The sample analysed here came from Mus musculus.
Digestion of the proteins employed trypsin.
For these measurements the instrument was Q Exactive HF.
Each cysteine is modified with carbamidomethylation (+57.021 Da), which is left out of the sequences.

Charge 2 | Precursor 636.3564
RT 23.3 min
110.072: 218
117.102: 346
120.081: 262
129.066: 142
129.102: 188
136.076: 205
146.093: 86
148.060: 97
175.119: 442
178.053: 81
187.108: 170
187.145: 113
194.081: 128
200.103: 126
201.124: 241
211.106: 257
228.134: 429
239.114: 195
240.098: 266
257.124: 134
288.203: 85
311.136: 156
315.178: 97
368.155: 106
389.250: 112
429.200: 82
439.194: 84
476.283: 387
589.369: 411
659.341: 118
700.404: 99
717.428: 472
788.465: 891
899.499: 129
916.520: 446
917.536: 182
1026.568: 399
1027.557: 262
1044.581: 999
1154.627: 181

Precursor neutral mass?
M = (m/z − 1.00728) × 2 = 1270.698 Da.

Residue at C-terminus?
R (arginine).

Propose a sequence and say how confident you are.
VQQQAQLSTIR [0.99]

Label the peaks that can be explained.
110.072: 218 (?)
117.102: 346 (?)
120.081: 262 (?)
129.066: 142 (?)
129.102: 188 (?)
136.076: 205 (?)
146.093: 86 (?)
148.060: 97 (?)
175.119: 442 (y1)
178.053: 81 (?)
187.108: 170 (?)
187.145: 113 (?)
194.081: 128 (?)
200.103: 126 (internal-QA)
201.124: 241 (internal-LS)
211.106: 257 (b2-17)
228.134: 429 (b2)
239.114: 195 (?)
240.098: 266 (?)
257.124: 134 (internal-QQ)
288.203: 85 (y2)
311.136: 156 (?)
315.178: 97 (?)
368.155: 106 (?)
389.250: 112 (y3)
429.200: 82 (?)
439.194: 84 (?)
476.283: 387 (y4)
589.369: 411 (y5)
659.341: 118 (?)
700.404: 99 (y6-17)
717.428: 472 (y6)
788.465: 891 (y7)
899.499: 129 (y8-17)
916.520: 446 (y8)
917.536: 182 (?)
1026.568: 399 (y9-18)
1027.557: 262 (y9-17)
1044.581: 999 (y9)
1154.627: 181 (y10-18)

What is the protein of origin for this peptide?
Eukaryotic translation initiation factor 3 subunit L (Eif3l, Q8QZY1), residues 451 to 461.

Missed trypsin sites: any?
Missed sites: 0.

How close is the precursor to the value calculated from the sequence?
m/z (calc) = 636.3570; error = -0.9 ppm.

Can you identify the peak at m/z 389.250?
The m/z 389.250 peak is y3, meaning the last 3 residues (TIR), charge 1+.